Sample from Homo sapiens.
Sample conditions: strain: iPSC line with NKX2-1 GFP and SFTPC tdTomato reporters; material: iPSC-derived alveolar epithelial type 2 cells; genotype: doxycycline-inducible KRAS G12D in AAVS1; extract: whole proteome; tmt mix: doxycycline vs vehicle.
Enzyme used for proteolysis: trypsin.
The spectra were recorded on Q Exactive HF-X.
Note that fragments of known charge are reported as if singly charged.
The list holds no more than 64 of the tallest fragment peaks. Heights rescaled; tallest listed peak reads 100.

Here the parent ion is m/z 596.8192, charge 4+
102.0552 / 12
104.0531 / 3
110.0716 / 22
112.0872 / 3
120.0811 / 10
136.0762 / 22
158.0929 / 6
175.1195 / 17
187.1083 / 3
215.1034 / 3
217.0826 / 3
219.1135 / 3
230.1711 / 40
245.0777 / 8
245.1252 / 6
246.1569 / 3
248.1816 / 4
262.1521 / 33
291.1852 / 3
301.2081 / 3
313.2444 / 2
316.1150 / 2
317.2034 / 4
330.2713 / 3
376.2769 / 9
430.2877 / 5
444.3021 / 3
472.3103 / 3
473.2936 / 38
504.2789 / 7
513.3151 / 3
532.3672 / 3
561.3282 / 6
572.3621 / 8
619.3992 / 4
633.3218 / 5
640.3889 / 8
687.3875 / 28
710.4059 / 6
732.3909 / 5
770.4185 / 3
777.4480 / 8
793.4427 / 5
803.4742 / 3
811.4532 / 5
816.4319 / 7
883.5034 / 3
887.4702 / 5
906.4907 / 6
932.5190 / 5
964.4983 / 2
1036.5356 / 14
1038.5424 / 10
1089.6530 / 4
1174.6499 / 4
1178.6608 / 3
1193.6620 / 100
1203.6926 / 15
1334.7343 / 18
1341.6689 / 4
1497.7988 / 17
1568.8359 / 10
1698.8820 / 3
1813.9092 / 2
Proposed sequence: K(tmt)DVDEAYMNK(tmt)VELESR [moderate, 65%]; else (tmt)-KDVDEAYMNK(tmt)VELESR [very low, 35%]
The doubt is over which residue is modified.
Peaks accounted for, taking the likeliest candidate:
m/z 175.1195: y1
m/z 262.1521: y2
m/z 504.2789: y4
m/z 633.3218: y5
m/z 732.3909: y6
m/z 1089.6530: y7
m/z 1203.6926: y8
m/z 1334.7343: y9
m/z 1497.7988: y10
m/z 1568.8359: y11
m/z 473.2936: b2
m/z 572.3621: b3
m/z 687.3875: b4
m/z 816.4319: b5
m/z 887.4702: b6
m/z 158.0929: y1-NH3
m/z 245.1252: y2-NH3
m/z 330.2713: a1
m/z 187.1083: int. DV-CO
m/z 215.1034: int. DV
m/z 217.0826: int. ES
m/z 245.0777: int. DE
m/z 316.1150: int. DEA
m/z 472.3103: int. NK(tmt)
m/z 102.0552: imm E
m/z 104.0531: imm M
m/z 112.0872: imm R-NH3
m/z 136.0762: imm Y
m/z 230.1711: whole tag